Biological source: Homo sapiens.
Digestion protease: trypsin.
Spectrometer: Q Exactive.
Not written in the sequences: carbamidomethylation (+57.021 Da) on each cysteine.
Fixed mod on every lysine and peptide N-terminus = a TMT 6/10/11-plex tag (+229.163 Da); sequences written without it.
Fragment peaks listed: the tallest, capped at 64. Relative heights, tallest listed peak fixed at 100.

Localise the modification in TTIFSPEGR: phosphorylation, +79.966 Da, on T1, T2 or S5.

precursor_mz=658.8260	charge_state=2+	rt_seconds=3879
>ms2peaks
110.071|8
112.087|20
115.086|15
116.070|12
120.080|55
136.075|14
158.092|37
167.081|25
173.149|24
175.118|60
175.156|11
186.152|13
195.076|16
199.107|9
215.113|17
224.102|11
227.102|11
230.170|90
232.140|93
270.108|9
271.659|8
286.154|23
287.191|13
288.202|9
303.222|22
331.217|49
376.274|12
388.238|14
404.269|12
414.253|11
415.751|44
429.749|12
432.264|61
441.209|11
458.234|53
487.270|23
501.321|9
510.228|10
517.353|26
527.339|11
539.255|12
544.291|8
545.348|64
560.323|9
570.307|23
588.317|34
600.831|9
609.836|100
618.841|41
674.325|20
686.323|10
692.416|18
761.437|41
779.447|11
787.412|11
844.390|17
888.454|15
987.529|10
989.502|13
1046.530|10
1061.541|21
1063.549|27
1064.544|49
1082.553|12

The observation of b2 at 432.264, b3 at 545.348 and b4 at 692.416 is consistent with S5 and inconsistent with T2. Evidence: b1 at 331.217, b2 at 432.264 and b3 at 545.348. Fits S5. Does not fit T1. With the modification at S5, the peptide reads TTIFS(ph)PEGR.

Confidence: firm
Assignments:
  112.087 R-NH3 immonium
  120.080 F immonium
  158.092 y1-NH3
  175.118 y1
  199.107 internal-PE-CO
  215.113 y2-NH3
  227.102 internal-PE
  230.170 whole tag
  232.140 y2
  303.222 a1
  331.217 b1
  404.269 a2
  414.253 b2-H2O
  432.264 b2
  441.209 y4-NH3
  458.234 y4
  517.353 a3
  527.339 b3-H2O
  545.348 b3
  609.836 parent-H3PO4++
  674.325 y6-H3PO4
  692.416 b4
  761.437 b5-H3PO4
  787.412 y7-H3PO4
  888.454 y8-H3PO4
  987.529 b7-H3PO4